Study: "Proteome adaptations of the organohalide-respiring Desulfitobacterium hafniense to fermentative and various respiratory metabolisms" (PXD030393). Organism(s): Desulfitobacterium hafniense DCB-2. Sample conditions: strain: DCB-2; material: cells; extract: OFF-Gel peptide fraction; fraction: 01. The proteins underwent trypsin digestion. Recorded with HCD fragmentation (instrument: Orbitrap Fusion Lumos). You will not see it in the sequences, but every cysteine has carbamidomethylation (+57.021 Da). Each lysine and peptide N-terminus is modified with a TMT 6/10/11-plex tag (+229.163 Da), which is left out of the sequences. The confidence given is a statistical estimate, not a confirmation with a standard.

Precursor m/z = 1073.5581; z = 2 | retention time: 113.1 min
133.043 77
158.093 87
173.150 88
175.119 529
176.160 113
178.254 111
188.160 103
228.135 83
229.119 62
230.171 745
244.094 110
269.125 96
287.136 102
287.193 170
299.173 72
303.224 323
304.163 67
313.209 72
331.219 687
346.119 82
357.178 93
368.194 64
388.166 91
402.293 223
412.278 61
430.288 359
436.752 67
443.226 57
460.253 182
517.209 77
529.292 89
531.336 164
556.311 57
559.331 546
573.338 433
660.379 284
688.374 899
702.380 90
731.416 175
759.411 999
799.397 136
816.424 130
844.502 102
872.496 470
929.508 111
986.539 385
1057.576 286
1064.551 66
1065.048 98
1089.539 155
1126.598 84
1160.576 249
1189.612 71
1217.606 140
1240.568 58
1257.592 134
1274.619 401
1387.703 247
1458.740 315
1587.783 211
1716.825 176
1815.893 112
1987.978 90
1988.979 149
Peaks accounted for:
175.119	y1 +R
304.163	y2 +E
460.253	y4 +GV
573.338	y5 +L
702.380	y6 +E
816.424	y7 +N
929.508	y8 +L
1089.539	y9 +C
1160.576	y10 +A
1274.619	y11 +N
1387.703	y12 +I
1458.740	y13 +A
1587.783	y14 +E
1716.825	y15 +E
1815.893	y16 +V
331.219	b1 +T
430.288	b2 +V
559.331	b3 +E
688.374	b4 +E
759.411	b5 +A
872.496	b6 +I
986.539	b7 +N
1057.576	b8 +A
1217.606	b9 +C
158.093	y1-17
287.136	y2-17
443.226	y4-17
556.311	y5-17
799.397	y7-17
1257.592	y11-17
412.278	b2-18
303.224	a1
402.293	a2
531.336	a3
660.379	a4
731.416	a5
844.502	a6
1189.612	a9
1064.551	parent-18(2+)
1065.048	parent-17(2+)
228.135	int. IN
229.119	int. VE
244.094	int. NE
299.173	int. AIN
346.119	int. NAC
357.178	int. LNE
388.166	int. CLN
517.209	int. CLNE
133.043	imm(C(cam))
230.171	cleaved tag
Leading candidate: TVEEAINACLNELGVER
Probability: 99%
Elemental formula: C87[13C]4H153N24[15N]O32S; Monoisotopic mass: 2145.0939 Da; Mass error: +3.6 ppm; Explained intensity: 90%; Backbone bonds with an ion: 15 of 16; Source protein: RNA-binding protein KhpB (khpB, B8G0L4); Location: 10-26; Measured neutral mass: 2145.102 Da